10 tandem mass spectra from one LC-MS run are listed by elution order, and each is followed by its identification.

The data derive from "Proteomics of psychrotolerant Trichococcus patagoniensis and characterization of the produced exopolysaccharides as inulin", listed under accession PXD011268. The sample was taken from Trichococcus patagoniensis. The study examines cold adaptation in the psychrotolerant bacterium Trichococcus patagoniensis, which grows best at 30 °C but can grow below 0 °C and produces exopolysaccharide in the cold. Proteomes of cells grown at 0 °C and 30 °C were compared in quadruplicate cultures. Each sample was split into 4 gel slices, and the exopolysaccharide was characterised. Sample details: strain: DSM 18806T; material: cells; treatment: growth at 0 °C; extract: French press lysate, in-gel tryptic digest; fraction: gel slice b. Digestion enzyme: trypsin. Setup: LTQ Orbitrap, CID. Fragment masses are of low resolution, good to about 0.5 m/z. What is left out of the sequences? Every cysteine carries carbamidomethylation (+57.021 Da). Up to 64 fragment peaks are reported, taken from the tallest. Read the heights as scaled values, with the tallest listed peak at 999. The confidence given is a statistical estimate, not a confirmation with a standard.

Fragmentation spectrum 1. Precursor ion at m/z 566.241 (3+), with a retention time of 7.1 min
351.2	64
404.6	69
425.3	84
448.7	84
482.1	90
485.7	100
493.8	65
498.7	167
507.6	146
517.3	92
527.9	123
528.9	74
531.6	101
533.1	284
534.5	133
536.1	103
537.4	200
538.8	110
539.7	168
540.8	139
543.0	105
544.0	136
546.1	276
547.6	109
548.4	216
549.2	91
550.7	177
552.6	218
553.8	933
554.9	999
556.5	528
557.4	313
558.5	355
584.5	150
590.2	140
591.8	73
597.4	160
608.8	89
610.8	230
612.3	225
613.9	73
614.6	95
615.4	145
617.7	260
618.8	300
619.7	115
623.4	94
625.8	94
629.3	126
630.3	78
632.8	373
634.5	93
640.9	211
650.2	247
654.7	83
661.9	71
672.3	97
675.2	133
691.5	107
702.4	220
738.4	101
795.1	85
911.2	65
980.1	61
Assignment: AEM[Oxidation]QDM[Oxidation]QNSGNGQVR
Chance of being right: 90%
Matched intensity: 12% | From protein: Large ribosomal subunit assembly factor BipA (bipA, A0A2T5IRC9)
Peak annotations: 534.5 (b9++), 553.8 (y10++), 675.2 (y12++), 738.4 (b6+)

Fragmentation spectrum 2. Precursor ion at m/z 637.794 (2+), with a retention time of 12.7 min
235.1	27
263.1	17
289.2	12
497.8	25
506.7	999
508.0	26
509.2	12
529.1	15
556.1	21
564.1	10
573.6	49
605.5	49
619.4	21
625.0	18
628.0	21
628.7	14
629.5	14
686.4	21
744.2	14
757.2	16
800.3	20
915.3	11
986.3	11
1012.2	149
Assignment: YVPDGGPAGGDGGR
Chance of being right: 99%
Matched intensity: 77% | From protein: GTPase Obg (obg, A0A2T5IKC8)
Peak annotations: 235.1 (a2+), 289.2 (y3+), 497.8 (y12-H2O++), 506.7 (y12++), 556.1 (y13++), 1012.2 (y12+)

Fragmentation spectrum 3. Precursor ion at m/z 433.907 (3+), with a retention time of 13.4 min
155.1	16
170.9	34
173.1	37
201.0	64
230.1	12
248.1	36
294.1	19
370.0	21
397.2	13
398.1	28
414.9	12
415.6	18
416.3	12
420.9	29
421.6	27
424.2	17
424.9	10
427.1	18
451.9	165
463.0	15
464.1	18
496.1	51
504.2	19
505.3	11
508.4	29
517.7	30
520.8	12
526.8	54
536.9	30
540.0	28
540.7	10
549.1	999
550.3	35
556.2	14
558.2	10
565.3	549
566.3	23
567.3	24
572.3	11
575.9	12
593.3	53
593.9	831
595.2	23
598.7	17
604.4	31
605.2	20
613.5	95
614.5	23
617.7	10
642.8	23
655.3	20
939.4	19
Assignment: LGGGIGTRGPGETK
Chance of being right: 99%
Matched intensity: 48% | From protein: GTPase HflX (hflX, A0A2T5IKH8)
Peak annotations: 170.9 (b2+), 248.1 (y2+), 398.1 (b5+), 451.9 (y9++), 508.4 (y10++), 517.7 (b12-H2O++), 526.8 (b12++), 536.9 (y11++), 565.3 (y12++), 593.9 (y13++)

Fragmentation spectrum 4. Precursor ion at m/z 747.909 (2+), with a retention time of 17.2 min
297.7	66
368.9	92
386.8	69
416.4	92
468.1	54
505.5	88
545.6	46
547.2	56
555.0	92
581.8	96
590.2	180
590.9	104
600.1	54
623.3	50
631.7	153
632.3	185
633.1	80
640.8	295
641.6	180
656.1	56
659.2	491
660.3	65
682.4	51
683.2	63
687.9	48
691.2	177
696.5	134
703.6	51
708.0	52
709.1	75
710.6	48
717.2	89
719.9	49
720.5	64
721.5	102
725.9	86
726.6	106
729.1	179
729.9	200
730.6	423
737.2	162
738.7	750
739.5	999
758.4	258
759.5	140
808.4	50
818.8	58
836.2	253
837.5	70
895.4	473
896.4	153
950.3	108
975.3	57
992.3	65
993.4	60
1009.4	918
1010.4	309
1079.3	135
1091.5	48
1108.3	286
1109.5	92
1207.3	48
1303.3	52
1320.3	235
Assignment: LTTAVNHVNEQIR
Chance of being right: 99%
Matched intensity: 58% | From protein: Rqc2 homolog RqcH (rqcH, A0A2T5IL44)
Peak annotations: 368.9 (b4-H2O+ or b7++), 468.1 (b5-H2O+), 505.5 (y8++), 555.0 (y9++), 590.2 (y10++), 600.1 (b6+), 640.8 (y11++), 659.2 (y5+), 660.3 (y5+ isotope), 691.2 (y12++), 737.2 (b7+), 738.7 (p-H2O++), 758.4 (y6+), 759.5 (y6+ isotope), 836.2 (b8+), 895.4 (y7+), 896.4 (y7+ isotope), 950.3 (b9+), 992.3 (y8-NH3+), 1009.4 (y8+), 1010.4 (y8+ isotope), 1079.3 (b10+), 1091.5 (y9-NH3+), 1108.3 (y9+), 1109.5 (y9+ isotope), 1207.3 (b11+), 1320.3 (b12+)

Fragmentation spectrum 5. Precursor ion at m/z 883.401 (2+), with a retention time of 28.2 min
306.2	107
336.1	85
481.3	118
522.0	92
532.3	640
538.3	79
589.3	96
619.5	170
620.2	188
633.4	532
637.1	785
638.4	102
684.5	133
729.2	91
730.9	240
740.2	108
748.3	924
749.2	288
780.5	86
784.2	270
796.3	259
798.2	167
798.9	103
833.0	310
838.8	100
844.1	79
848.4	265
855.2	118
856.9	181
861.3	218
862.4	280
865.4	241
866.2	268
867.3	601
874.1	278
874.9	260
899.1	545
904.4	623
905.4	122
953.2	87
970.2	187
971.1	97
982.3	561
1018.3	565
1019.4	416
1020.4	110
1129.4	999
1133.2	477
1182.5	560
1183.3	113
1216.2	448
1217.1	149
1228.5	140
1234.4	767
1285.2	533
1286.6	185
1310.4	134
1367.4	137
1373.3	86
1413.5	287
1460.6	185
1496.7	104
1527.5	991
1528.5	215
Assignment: THNQGVFDAYTPEMR
Chance of being right: 99%
Matched intensity: 57% | From protein: Formate acetyltransferase (C8U37_10827, A0A2T5IKY9)
Peak annotations: 306.2 (y2+), 336.1 (b3-NH3+), 481.3 (b4+), 532.3 (y4+), 538.3 (b5+), 620.2 (b6-NH3+), 633.4 (y5+), 637.1 (b6+), 730.9 (b13++), 784.2 (b7+), 796.3 (y6+), 833.0 (y14++), 867.3 (y7+), 874.1 (p-H2O++), 899.1 (b8+), 953.2 (b9-NH3+), 970.2 (b9+), 971.1 (b9+ isotope), 982.3 (y8+), 1129.4 (y9+), 1133.2 (b10+), 1228.5 (y10+), 1234.4 (b11+), 1285.2 (y11+), 1413.5 (y12+), 1460.6 (b13+), 1527.5 (y13+), 1528.5 (y13+ isotope)

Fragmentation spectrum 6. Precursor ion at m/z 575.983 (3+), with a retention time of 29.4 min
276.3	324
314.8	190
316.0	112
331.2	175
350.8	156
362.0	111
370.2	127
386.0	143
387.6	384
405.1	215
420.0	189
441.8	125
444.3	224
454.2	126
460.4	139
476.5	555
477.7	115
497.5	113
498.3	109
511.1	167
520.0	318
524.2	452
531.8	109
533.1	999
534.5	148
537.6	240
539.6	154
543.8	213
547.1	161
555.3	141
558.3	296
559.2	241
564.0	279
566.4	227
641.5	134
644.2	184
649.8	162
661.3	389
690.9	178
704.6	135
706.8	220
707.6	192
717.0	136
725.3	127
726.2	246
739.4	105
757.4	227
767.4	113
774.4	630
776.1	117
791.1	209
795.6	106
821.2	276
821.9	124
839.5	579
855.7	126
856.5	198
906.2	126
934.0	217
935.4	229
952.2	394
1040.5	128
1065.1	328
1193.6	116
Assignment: QAQVLNAGGIIQQETR
Chance of being right: 90%
Matched intensity: 41% | From protein: Aspartyl/glutamyl-tRNA(Asn/Gln) amidotransferase subunit B (gatB, A0A2T5IMB8)
Peak annotations: 276.3 (y2+), 331.2 (y5++), 387.6 (y6++), 405.1 (y3+), 444.3 (y7++), 476.5 (b10++), 524.2 (b11-H2O++), 533.1 (y4+), 661.3 (y5+), 717.0 (b14-H2O++), 725.3 (b7+), 726.2 (b14++), 757.4 (y6-NH3+), 774.4 (y6+), 839.5 (b9+), 1193.6 (b12+)

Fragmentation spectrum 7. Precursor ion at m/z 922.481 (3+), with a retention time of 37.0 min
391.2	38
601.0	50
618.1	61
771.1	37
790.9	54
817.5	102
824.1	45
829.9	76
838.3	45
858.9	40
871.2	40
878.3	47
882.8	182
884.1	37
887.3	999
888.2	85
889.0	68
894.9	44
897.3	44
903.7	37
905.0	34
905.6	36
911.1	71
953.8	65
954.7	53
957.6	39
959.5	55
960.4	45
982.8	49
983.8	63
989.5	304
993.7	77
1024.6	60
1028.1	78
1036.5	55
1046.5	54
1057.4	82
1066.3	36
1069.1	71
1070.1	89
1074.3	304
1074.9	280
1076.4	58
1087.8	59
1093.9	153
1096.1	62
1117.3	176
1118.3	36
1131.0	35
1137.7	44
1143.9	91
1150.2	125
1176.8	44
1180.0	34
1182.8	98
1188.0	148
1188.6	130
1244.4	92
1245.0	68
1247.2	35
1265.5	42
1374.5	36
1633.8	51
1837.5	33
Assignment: NYINIGIATDTDNGLYVPNVKGANTK
Chance of being right: 90%
Matched intensity: 19% | From protein: Dihydrolipoamide acetyltransferase component of pyruvate dehydrogenase complex (C8U37_101219, A0A2T5IRD0)
Peak annotations: 391.2 (b3+), 903.7 (y17++), 989.5 (y19++), 1057.4 (b10-H2O+), 1074.3 (b20++ or y21++), 1131.0 (y22++), 1176.8 (b11+), 1188.0 (y23++), 1244.4 (y24++)

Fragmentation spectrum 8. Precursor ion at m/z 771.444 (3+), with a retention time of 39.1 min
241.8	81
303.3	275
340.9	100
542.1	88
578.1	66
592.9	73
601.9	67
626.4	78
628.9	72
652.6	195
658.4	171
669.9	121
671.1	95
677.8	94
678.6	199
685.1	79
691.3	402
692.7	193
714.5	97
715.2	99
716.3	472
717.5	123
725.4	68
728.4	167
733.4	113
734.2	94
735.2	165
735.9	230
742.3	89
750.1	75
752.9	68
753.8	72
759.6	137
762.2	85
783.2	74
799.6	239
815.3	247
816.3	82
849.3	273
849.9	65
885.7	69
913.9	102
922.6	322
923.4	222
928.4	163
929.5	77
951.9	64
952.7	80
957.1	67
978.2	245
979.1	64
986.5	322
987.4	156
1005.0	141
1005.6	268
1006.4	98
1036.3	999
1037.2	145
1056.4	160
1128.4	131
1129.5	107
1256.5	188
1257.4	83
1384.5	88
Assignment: LQVQFVKDGIQGAIVGIQDKR
Chance of being right: 99%
Matched intensity: 53% | From protein: 2-isopropylmalate synthase (leuA, A0A2T5IAV5)
Peak annotations: 592.9 (y11++), 628.9 (b11++), 677.8 (y13++), 691.3 (y19+++), 692.7 (b13++), 715.2 (b6+), 716.3 (y6+), 735.2 (y14++), 799.6 (y15++), 815.3 (y7+), 816.3 (y7+ isotope), 849.3 (y16++), 922.6 (y17++), 928.4 (y8+), 929.5 (y8+ isotope), 986.5 (y18++), 1005.6 (b19++), 1036.3 (y19++), 1056.4 (y10+), 1128.4 (b10+), 1129.5 (b10+ isotope), 1256.5 (b11+), 1257.4 (b11+ isotope)

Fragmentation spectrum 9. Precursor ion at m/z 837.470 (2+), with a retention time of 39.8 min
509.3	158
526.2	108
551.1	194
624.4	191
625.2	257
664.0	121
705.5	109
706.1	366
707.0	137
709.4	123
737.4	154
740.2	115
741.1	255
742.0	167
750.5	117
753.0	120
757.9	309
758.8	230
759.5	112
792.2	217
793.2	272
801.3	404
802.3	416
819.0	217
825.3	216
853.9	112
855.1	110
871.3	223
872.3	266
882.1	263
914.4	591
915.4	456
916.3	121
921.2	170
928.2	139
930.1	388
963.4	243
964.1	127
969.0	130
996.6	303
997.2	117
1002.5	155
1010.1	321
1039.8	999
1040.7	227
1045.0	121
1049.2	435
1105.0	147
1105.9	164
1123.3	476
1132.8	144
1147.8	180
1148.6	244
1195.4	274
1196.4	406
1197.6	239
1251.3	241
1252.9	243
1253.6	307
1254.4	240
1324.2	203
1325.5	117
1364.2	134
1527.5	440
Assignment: GVQQLVQEGAIQLYK
Chance of being right: 99%
Matched intensity: 24% | From protein: Peptide chain release factor 3 (prfC, A0A2T5IQZ9)
Peak annotations: 526.2 (b5+), 551.1 (y4+), 625.2 (b6+), 664.0 (y5+), 753.0 (b7+), 792.2 (y7+), 882.1 (b8+), 921.2 (y8+ or b9-H2O+), 1010.1 (b10+), 1049.2 (y9+), 1123.3 (b11+), 1148.6 (y10+), 1251.3 (b12+), 1527.5 (b14+)

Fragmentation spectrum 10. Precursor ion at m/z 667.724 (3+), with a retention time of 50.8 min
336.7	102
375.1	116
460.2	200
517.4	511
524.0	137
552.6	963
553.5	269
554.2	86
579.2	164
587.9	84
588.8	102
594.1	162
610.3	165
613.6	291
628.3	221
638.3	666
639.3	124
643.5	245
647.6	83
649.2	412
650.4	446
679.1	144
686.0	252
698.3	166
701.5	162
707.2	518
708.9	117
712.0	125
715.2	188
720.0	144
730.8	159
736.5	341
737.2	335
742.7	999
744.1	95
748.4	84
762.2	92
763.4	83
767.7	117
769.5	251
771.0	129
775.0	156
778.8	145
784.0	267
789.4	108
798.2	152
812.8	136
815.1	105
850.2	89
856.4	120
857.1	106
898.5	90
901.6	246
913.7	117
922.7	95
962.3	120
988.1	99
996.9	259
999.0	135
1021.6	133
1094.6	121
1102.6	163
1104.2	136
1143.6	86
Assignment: TALSSFRTPIILLAGGLDR
Chance of being right: 99%
Matched intensity: 20% | From protein: UDP-N-acetylmuramoylalanine--D-glutamate ligase (murD, A0A2T5IR27)
Peak annotations: 460.2 (y4+ or b5+), 517.4 (y5+), 701.5 (y7+), 707.2 (b13++), 742.7 (b14++), 815.1 (y15++), 856.4 (b17++)